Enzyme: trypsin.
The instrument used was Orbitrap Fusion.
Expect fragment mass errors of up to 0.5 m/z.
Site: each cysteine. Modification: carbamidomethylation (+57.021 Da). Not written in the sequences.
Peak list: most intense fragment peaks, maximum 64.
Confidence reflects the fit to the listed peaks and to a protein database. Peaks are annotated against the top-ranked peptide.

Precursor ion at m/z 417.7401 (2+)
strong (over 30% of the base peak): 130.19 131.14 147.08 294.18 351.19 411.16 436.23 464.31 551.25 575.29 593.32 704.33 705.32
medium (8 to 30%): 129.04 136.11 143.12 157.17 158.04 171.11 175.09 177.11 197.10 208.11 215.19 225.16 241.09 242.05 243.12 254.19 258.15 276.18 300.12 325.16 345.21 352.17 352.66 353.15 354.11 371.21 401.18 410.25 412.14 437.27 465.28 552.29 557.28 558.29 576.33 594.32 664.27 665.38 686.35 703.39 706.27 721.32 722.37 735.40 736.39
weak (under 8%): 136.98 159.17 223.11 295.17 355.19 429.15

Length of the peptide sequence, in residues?
7 residues long.

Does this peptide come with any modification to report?
No reportable modification.

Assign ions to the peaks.
147.08	y1
225.16	b2-NH3
242.05	b2
276.18	y2-H2O
294.18	y2
351.19	y3
352.17	y3+i
354.11	b3-NH3
355.19	b3-NH3+i
371.21	b3
464.31	y4
593.32	y5
594.32	y5+i
703.39	y6-H2O
721.32	y6

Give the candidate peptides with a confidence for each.
LQELGFK - 99%